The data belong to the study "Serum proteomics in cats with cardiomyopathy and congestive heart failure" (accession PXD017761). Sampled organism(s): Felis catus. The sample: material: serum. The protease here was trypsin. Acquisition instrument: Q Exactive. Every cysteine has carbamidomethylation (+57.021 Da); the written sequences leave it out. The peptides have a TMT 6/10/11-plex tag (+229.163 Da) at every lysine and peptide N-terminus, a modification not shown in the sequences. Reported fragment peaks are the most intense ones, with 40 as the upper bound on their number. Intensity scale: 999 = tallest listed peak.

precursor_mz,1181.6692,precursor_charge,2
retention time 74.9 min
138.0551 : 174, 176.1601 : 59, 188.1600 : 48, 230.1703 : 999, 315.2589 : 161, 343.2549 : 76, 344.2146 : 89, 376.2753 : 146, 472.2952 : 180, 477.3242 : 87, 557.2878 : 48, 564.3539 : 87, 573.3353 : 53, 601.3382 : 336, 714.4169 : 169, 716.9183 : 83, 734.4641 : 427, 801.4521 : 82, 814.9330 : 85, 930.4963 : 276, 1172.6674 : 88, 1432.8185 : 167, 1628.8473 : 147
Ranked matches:
* IEELSEPEKDGISTK - confident
Modified residues: only the fixed ones
Molecular formula: C95[13C]12H179N20[15N]3O35
Calculated mass: 2361.3248 Da
Cleavages seen: 10 of 14
Source protein: Complement C3 (C3, A0ABI8ASK7)
Protein's organism: Felis catus
Order not shown by the fragments: P7-D10, G11-I12
Marked peaks: 230.1703 cleaved tag; 734.4641 y5; 601.3382 b3; 930.4963 b6; 472.2952 b2; 714.4169 b4; 1432.8185 y9; 315.2589 a1; 1628.8473 b10; 376.2753 y1; 1172.6674 prec-H2O++; 564.3539 y3; 477.3242 y2; 814.9330 b10++; 716.9183 y9++; 801.4521 b5; 343.2549 b1; 573.3353 a3